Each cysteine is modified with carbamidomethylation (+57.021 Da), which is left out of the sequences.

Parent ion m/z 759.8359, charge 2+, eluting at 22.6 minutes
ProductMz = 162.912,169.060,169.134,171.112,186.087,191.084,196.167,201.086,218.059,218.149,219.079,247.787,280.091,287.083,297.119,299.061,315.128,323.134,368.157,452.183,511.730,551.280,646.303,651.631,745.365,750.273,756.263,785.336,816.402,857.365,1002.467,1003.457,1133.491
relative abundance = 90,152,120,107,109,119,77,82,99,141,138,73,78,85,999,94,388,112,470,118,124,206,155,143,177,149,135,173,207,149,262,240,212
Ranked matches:
1. EGQAMADAGHFGEAK 99%
Molecular formula: C63H95N19O23S
Error: +0.2 ppm
Bonds covered: 7 of 14
Measured neutral mass: 1517.657 Da
Order not fixed by the main ion series: E1-Q3, A6-D7, G9-H10, F11-E13, A14-K15
Labelled peaks:
m/z 218.149: y2
m/z 551.280: y5
m/z 745.365: y7
m/z 816.402: y8
m/z 1002.467: y10
m/z 1133.491: y11
m/z 315.128: b3
m/z 169.060: b2-H2O
m/z 297.119: b3-H2O
m/z 368.157: b4-H2O
m/z 186.087: int(GQ)
m/z 201.086: int(EA)

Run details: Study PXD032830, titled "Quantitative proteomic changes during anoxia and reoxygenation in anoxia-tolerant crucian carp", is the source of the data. For digestion, trypsin was used. The mass spectrometer was Q Exactive.